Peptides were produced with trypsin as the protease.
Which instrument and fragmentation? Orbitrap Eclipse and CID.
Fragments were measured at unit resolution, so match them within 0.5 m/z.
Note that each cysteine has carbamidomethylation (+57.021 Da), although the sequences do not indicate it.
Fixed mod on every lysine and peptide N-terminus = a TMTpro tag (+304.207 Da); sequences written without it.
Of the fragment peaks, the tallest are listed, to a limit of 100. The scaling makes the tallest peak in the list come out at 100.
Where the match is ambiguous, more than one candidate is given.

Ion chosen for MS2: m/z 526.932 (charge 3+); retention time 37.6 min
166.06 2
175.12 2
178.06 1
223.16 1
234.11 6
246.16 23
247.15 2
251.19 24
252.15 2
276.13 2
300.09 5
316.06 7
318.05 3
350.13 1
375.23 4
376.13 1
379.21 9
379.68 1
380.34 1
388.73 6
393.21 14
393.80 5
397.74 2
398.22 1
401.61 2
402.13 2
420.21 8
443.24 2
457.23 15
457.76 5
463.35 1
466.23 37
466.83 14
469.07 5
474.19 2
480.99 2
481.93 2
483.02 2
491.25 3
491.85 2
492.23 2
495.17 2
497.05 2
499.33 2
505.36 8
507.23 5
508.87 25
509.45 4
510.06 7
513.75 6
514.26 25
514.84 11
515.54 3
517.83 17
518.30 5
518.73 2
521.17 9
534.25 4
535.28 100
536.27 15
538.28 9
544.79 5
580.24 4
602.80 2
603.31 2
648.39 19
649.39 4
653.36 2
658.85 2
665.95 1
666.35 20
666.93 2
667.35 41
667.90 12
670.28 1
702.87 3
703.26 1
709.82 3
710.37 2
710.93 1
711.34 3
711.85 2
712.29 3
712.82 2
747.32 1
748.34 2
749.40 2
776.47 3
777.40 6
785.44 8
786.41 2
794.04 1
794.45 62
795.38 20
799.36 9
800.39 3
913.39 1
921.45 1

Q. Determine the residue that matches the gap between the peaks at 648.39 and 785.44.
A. The match is histidine (H): gap 137.05, residue mass 137.06.

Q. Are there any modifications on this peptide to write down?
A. No.

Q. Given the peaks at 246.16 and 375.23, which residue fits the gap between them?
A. The separation is 129.07, consistent with glutamate (E) at residue mass 129.04.

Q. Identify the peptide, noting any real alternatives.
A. DDIHQQYEAR [99%]

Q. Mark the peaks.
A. 535.28 b2+; 794.45 y6+; 667.35 b8++; 466.23 y7++; 246.16 y2+; 666.35 y5+; 795.38 y6+ isotope; 648.39 b3+; 457.23 b5++ or y7-H2O++; 536.27 b2+ isotope; 393.21 b4++; 538.28 y4+; 420.21 b1+; 785.44 b4+; 777.40 y6-NH3+; 507.23 a2+; 649.39 b3+ isotope; 375.23 y3+; 702.87 b9++; 602.80 b7++; 397.74 y6++; 175.12 y1+; 786.41 b4+ isotope; 376.13 y3+ isotope

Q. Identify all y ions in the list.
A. y1, y2, y3, y4, y5, y6 and y7.